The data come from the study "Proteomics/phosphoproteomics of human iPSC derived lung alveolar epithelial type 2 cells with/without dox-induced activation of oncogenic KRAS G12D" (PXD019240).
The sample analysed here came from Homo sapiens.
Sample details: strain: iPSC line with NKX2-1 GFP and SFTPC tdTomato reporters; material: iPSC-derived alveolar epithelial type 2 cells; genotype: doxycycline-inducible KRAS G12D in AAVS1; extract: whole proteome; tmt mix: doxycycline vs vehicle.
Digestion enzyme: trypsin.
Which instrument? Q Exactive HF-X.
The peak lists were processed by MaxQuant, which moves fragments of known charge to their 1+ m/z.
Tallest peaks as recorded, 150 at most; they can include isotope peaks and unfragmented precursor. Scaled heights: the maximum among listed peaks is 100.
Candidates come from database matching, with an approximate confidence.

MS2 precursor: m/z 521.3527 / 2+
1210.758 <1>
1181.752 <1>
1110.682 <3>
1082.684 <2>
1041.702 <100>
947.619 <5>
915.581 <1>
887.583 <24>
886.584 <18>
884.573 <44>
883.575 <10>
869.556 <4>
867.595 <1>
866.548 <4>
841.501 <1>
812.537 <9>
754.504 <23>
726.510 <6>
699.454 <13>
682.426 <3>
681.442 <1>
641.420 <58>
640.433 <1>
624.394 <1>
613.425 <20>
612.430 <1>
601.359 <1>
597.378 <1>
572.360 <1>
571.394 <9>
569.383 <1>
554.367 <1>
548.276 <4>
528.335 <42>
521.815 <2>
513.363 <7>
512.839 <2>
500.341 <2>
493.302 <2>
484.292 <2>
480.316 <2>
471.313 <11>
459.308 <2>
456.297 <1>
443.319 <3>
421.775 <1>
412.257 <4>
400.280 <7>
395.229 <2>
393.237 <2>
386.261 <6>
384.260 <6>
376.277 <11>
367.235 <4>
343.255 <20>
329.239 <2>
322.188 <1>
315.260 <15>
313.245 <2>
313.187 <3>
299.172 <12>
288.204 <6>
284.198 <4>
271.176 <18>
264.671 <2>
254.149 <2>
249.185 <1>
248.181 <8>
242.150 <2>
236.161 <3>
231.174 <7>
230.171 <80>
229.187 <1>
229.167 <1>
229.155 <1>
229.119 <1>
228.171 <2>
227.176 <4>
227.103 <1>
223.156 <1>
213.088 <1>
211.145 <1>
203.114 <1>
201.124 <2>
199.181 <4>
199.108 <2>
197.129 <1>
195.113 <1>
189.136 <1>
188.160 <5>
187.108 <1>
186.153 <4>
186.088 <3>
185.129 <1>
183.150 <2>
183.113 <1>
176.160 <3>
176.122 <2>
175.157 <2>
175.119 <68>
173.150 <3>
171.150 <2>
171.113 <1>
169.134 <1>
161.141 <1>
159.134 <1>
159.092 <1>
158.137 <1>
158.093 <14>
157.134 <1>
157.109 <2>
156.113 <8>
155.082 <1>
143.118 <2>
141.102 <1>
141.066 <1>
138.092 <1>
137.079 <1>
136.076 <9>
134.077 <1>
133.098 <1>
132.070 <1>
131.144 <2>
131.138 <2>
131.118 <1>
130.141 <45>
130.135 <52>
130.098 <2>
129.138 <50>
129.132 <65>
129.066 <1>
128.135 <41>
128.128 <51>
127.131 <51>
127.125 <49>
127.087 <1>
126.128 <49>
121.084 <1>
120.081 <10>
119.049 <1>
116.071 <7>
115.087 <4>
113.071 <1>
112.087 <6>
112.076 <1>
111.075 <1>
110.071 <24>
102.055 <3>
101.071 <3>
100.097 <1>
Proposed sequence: [TMT6plex]-LQGLILR (prob. 95%)
PTMs: a TMT 6/10/11-plex tag on the N-terminus
Molecular formula: C45[13C]4H89N12[15N]O11
Intensity explained: 74%
Cleavages seen: 6 of 6
From protein: H(+)/Cl(-) exchange transporter 7 (CLCN7, P51798)
Residues: 675-681
Organism: Homo sapiens
Measured neutral mass: 1040.691 Da
Stretches of unproven order: none
Marked peaks: parent+ (1041.702) | intact tag (230.171) | y1+ (175.119) | reporter (129.132) | b4+ (641.420) | reporter (130.135) | reporter (128.128) | reporter (127.131) | reporter (129.138) | reporter (127.125) | reporter (126.128) | reporter (130.141) | b3+ (528.335) | reporter (128.135) | b5+ (754.504) | a4+ (613.425) | b1+ (343.255) | y2-NH3+ (271.176) | a1+ (315.260) | y1-NH3+ (158.093) | y6+ (699.454) | internal-QGL (299.172) | b2+ (471.313) | y5+ (571.394) | intact tag 13C (231.174) | y3-NH3+ (384.260) | imm R-NH3 (112.087) | a5+ (726.510) | y2+ (288.204) | internal-GLI (284.198) | internal-QGLI (412.257) | imm Q (101.071) | a2+ (443.319) | y6-NH3+ (682.426) | reporter (131.138) | a3+ (500.341) | y1-H2O+ (157.109) | y1+ 13C (176.122) | reporter (131.144) | parent-NH3++ (512.839) | y5-NH3+ (554.367) | b6+ (867.595) | b4-NH3+ (624.394)